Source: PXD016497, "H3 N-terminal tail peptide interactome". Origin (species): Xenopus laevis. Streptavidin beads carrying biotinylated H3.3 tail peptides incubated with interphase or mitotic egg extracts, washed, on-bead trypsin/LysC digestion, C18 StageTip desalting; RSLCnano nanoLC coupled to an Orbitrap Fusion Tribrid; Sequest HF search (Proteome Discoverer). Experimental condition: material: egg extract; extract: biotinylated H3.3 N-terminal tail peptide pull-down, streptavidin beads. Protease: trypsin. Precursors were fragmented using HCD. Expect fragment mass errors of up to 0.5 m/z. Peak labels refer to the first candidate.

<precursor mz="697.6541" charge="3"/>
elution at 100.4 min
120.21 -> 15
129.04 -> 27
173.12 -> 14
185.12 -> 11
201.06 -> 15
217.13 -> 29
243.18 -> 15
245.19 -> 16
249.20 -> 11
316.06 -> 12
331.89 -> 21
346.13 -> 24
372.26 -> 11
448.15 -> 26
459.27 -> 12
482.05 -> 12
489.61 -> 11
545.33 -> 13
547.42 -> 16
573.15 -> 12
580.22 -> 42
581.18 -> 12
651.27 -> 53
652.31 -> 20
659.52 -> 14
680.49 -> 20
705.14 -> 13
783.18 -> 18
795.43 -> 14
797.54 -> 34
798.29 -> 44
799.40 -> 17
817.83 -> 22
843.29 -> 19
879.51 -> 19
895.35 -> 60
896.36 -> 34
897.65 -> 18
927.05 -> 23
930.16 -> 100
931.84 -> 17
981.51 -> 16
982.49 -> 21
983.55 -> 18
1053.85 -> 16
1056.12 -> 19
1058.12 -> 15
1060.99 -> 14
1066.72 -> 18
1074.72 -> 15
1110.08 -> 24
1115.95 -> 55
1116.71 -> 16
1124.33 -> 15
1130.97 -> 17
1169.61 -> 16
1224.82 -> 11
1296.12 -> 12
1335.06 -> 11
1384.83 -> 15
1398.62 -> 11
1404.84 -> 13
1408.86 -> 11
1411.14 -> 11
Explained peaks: 346.13 [y3], 217.13 [y4 2+], 580.22 [y5], 651.27 [y6], 798.29 [y7], 895.35 [y8], 448.15 [y8 2+], 982.49 [y9], 1398.62 [y13], 981.51 [y18 2+], 930.16 [b17 2+], 459.27 [b4-H2O], 581.18 [y5 isotope], 652.31 [y6 isotope], 799.40 [y7 isotope], 896.36 [y8 isotope]
Putative peptide: EFSIESGDPFSPFAFSNGR
Chance of being right: 99%
Formula: C95H131N23O31
Precursor mass error: +1.1 ppm
Intensity explained: 39%
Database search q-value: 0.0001
Protein's organism: Xenopus laevis
Measured neutral mass: 2089.940 Da
Residues the ladder does not order: F2-S6, G7-F10, G18-R19